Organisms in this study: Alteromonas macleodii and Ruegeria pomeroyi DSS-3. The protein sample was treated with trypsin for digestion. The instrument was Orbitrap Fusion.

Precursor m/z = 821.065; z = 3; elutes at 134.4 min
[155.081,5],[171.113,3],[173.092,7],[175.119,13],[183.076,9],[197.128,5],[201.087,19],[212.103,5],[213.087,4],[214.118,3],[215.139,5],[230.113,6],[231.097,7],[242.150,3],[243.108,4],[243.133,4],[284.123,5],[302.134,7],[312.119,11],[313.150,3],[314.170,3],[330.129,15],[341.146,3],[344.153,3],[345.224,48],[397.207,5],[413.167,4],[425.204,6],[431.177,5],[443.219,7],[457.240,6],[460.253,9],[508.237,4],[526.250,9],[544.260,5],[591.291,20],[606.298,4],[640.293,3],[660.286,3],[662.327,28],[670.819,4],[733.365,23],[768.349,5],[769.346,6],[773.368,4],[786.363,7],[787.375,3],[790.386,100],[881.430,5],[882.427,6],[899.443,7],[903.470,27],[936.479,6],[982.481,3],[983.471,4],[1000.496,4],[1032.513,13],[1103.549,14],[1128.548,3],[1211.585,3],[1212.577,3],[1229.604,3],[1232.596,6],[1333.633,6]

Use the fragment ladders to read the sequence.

Since the precursor at m/z 821.065 has charge 3+, its neutral mass is 2460.173 Da.

Take water plus a proton (19.018) as the start and read the y series from the C-terminus:
y1 175.119: +156.101 = R
y3 345.224: +170.105 = a mass that would fit A + V, or G + L/I
y4 460.253: +115.029 = D
y5 591.291: +131.038 = M
y6 662.327: +71.036 = A
y7 733.365: +71.038 = A
y8 790.386: +57.021 = G
y9 903.470: +113.084 = L/I
y10 1032.513: +129.043 = E
y11 1103.549: +71.036 = A
y12 1232.596: +129.047 = E
y13 1333.633: +101.037 = T
Between the last y ion and the whole peptide (MH+): 1127.55 = unidentified residues

Take a proton (1.007) as the start and read the b series from the N-terminus:
b2 201.087: +200.080 = a mass that would fit A + E
b3 330.129: +129.042 = E
b5 544.260: +214.131 = a mass that would fit L/I + T
b7 786.363: +242.103 = a mass that would fit N + Q
b8 899.443: +113.080 = L/I
b9 1000.496: +101.053 = T
b10 1128.548: +128.052 = Q
b11 1229.604: +101.056 = T

What the steps support is [200.080]E[214.131][242.103]LTQTEAELGAAMD[170.105]R; they leave the rest open. Each L may be isoleucine.

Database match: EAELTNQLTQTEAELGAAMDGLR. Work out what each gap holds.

EA weighs 200.080, for the gap of 200.080.
LT weighs 214.132, for the gap of 214.131.
NQ weighs 242.102, for the gap of 242.103.
GL weighs 170.106, for the gap of 170.105.
Total: 2460.180 Da calculated, 2460.173 Da from the precursor.

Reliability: confident
Peaks accounted for:
171.113  internal-LG
173.092  a2
175.119  y1
183.076  b2-H2O
197.128  internal-LT-H2O
201.087  b2
212.103  internal-TQ-H2O
213.087  internal-TE-H2O
215.139  internal-LT
230.113  internal-TQ
231.097  internal-TE
242.150  internal-QL
243.108  internal-NQ
243.133  internal-EL
302.134  a3
312.119  b3-H2O
314.170  internal-AEL
330.129  b3
344.153  internal-TNQ
345.224  y3
425.204  b4-H2O
431.177  internal-TEAE
457.240  internal-LTNQ
460.253  y4
526.250  b5-H2O
544.260  b5
591.291  y5
640.293  b6-H2O
662.327  y6
733.365  y7
768.349  b7-H2O
773.368  y8-NH3
786.363  b7
790.386  y8
881.430  b8-H2O
882.427  b8-NH3
899.443  b8
903.470  y9
982.481  b9-H2O
983.471  b9-NH3
1000.496  b9
1032.513  y10
1103.549  y11
1128.548  b10
1211.585  b11-H2O
1212.577  b11-NH3
1229.604  b11
1232.596  y12
1333.633  y13